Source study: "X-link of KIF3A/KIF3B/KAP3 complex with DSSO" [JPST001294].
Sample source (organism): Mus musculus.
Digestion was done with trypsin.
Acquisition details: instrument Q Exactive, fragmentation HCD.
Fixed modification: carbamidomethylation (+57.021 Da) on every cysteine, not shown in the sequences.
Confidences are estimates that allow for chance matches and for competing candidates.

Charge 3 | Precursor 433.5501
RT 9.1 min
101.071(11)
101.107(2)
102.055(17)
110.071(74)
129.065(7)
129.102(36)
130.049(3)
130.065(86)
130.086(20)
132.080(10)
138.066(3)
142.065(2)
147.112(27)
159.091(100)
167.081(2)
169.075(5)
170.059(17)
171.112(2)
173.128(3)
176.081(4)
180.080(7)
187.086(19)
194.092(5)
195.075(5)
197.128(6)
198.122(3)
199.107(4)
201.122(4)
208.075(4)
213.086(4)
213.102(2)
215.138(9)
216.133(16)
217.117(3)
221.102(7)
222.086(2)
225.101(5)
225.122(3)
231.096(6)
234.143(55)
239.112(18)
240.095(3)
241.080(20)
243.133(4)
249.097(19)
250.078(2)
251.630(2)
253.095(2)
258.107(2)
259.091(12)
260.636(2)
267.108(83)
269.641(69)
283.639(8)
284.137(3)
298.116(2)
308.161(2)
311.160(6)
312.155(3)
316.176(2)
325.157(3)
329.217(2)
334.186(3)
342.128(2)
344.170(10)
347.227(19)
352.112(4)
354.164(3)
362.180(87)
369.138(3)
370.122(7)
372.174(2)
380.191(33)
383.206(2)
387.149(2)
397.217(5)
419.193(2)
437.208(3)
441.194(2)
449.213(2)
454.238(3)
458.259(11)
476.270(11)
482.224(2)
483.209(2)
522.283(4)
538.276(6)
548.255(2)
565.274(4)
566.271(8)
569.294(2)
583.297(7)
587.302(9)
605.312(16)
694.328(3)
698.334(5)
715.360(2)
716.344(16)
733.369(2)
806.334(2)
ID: HELWQEELSK
Conf.: firm, 99%
PTMs: none
Chemical formula: C58H87N15O19
Calculated mass: 1297.6303 Da
Protein: Kinesin-associated protein 3 (Kifap3, P70188)
Protein positions: 234-243
Measured neutral mass: 1297.628 Da
Order taken from the database: H1-E2
Peak assignments: 147.112 is y1 +K | 234.143 is y2 +S | 347.227 is y3 +L | 476.270 is y4 +E | 605.312 is y5 +E | 733.369 is y6 +Q | 267.108 is b2 +HE | 380.191 is b3 +L | 566.271 is b4 +W | 283.639 is b4++ | 694.328 is b5 +Q | 129.102 is y1-H2O | 130.086 is y1-NH3 | 216.133 is y2-H2O | 217.117 is y2-NH3 | 329.217 is y3-H2O | 458.259 is y4-H2O | 587.302 is y5-H2O | 715.360 is y6-H2O | 716.344 is y6-NH3 | 249.097 is b2-H2O | 362.180 is b3-H2O | 548.255 is b4-H2O | 239.112 is a2 | 538.276 is a4 | 173.128 is int(LS-CO) | 201.122 is int(LS) | 215.138 is int(EL-CO) | 225.122 is int(EL-H2O) | 231.096 is int(EE-CO) | 240.095 is int(QE-H2O) | 241.080 is int(EE-H2O) | 243.133 is int(EL) | 258.107 is int(QE) | 259.091 is int(EE) | 354.164 is int(EEL-H2O) | 369.138 is int(QEE-H2O) | 372.174 is int(EEL) | 387.149 is int(QEE) | 101.071 is imm(Q) | 101.107 is imm(K) | 102.055 is imm(E) | 110.071 is imm(H) | 159.091 is imm(W)